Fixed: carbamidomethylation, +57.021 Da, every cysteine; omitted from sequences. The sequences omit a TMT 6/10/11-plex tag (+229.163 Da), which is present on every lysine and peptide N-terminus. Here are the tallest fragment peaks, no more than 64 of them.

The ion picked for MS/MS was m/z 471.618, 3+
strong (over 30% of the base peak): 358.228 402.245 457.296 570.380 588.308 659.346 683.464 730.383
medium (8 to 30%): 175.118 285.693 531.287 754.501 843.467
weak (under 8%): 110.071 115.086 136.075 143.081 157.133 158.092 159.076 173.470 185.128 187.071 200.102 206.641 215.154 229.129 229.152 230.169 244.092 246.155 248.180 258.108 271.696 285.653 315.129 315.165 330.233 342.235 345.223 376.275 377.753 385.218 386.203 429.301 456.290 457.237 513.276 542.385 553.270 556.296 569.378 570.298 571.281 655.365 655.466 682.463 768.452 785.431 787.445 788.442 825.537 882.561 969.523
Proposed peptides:
1. QVILAAGEGVAR (confident)
Chemical formula: C59[13C]4H110N17[15N]O18
Intensity explained: 89%
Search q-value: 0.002
Species: Chaetomium thermophilum
Measured neutral mass: 1411.832 Da
Annotated peaks:
mz,ion
175.118,y1
246.155,y2
345.223,y3
402.245,y4
531.287,y5
588.308,y6
659.346,y7
730.383,y8
843.467,y9
358.228,b1
457.296,b2
570.380,b3
683.464,b4
754.501,b5
825.537,b6
882.561,b7
158.092,y1-NH3
229.129,y2-NH3
385.218,y4-NH3
513.276,y5-H2O
570.298,y6-H2O
571.281,y6-NH3
285.653,y6-H2O 2+
330.233,a1
429.301,a2
542.385,a3
655.466,a4
115.086,int. AA-CO
143.081,int. AA
157.133,int. LA-CO
159.076,int. GE-CO
185.128,int. LA
187.071,int. GE
200.102,int. AAG
244.092,int. GEG
258.108,int. AGE
315.129,int. AGEG
230.169,intact tag

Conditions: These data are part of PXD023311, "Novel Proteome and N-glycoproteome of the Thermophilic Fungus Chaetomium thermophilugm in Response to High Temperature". Species sampled: Thermochaetoides thermophila. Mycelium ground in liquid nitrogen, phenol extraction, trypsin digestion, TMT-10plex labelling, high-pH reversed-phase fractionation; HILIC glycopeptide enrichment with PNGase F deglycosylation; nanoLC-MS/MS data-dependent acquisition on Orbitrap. Conditions of this sample: strain: CGMCC 3.17990; material: mycelium; medium: CCM medium; time: 3 days growth; temperature: 30, 50 and 55 °C mixed in one TMT set; fraction: 11. Enzyme: trypsin. How were the spectra acquired? On Q Exactive Plus, using HCD.